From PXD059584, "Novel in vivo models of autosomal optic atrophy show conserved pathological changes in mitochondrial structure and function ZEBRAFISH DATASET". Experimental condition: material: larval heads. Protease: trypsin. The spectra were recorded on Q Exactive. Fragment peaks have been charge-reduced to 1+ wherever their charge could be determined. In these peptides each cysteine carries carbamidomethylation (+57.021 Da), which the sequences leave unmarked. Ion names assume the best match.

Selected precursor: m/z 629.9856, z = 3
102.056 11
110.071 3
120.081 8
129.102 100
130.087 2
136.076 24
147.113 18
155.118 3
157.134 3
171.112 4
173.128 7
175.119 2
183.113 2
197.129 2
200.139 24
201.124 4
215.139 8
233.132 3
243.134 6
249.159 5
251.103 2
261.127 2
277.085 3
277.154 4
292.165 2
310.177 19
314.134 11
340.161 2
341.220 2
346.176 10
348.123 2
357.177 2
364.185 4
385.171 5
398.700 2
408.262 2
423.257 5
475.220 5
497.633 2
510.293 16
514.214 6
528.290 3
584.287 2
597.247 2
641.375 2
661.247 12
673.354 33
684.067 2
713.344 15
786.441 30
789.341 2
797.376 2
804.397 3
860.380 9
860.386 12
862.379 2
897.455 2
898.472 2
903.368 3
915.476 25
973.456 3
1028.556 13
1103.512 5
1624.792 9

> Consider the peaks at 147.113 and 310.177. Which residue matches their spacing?
Difference 163.064, in line with tyrosine (Y) (residue mass 163.063).

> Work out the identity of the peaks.
- 147.113: y1 +K
- 310.177: y2 +Y
- 423.257: y3 +L
- 510.293: y4 +S
- 673.354: y5 +Y
- 786.441: y6 +I
- 915.476: y7 +E
- 1028.556: y8 +L
- 200.139: b2 +AK
- 713.344: b7
- 357.177: b7 2+
- 860.380: b8 +M[Oxidation]
- 973.456: b9 +L
- 129.102: y1-H2O
- 130.087: y1-NH3
- 292.165: y2-H2O
- 897.455: y7-H2O
- 898.472: y7-NH3
- 183.113: b2-NH3
- 173.128: int. SL-CO
- 201.124: int. SL
- 215.139: int. LE-CO
- 233.132: int. M[Oxidation]L-CO
- 243.134: int. LE
- 249.159: int. IY-CO
- 251.103: int. YS
- 261.127: int. M[Oxidation]L
- 277.085: int. EM[Oxidation]
- 277.154: int. IY
- 314.134: int. PTD
- 346.176: int. IYS-H2O
- 348.123: int. AEM[Oxidation]
- 364.185: int. IYS
- 385.171: int. PTDA
- 514.214: int. PTDAE
- 661.247: int. PTDAEM[Oxidation]
- 102.056: Imm-E
- 136.076: Imm-Y

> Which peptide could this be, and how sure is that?
AKPTDAEM[Oxidation]LEIYSLYK
Assignment confidence: 99%

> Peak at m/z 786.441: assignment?
mz=786.441; ion=y6; description=the last 6 residues (IYSLYK), charge 1+